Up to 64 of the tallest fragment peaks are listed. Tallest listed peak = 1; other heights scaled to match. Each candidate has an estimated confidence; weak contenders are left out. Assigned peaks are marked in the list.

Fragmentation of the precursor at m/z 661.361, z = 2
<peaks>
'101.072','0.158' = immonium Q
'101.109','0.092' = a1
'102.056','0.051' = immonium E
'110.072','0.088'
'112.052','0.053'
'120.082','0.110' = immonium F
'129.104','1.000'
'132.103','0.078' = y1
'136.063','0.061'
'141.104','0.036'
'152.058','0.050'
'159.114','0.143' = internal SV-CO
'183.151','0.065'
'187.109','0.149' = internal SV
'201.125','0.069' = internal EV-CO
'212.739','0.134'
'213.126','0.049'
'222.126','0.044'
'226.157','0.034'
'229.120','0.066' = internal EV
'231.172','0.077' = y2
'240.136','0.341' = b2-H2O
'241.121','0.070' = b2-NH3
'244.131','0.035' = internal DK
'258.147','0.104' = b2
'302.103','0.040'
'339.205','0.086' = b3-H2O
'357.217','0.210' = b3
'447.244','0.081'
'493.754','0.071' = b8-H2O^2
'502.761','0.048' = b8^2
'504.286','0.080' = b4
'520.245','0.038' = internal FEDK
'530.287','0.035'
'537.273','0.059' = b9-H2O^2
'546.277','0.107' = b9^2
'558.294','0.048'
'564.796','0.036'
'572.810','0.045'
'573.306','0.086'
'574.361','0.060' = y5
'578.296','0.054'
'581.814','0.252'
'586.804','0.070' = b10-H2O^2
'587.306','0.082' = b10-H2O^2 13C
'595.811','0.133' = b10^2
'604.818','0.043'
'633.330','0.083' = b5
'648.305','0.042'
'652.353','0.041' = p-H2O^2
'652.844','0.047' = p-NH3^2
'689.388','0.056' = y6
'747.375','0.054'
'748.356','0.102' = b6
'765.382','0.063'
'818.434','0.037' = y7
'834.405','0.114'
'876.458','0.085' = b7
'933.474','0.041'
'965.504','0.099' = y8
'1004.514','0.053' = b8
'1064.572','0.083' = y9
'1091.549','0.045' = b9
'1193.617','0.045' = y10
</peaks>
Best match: KEVFEDKQSVL
Chance of being right: 0.99
Mods: none | Molecular formula: C59H96N14O20 | Share of listed intensity explained: 56% | Bonds covered: 10 of 10 | Order taken from the database: none

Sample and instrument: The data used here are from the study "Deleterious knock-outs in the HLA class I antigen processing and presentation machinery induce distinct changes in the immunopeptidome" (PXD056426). The sample was obtained from Homo sapiens. Sample preparation did not include digestion with a protease. For these measurements the instrument was Q Exactive HF and fragmentation was done by HCD.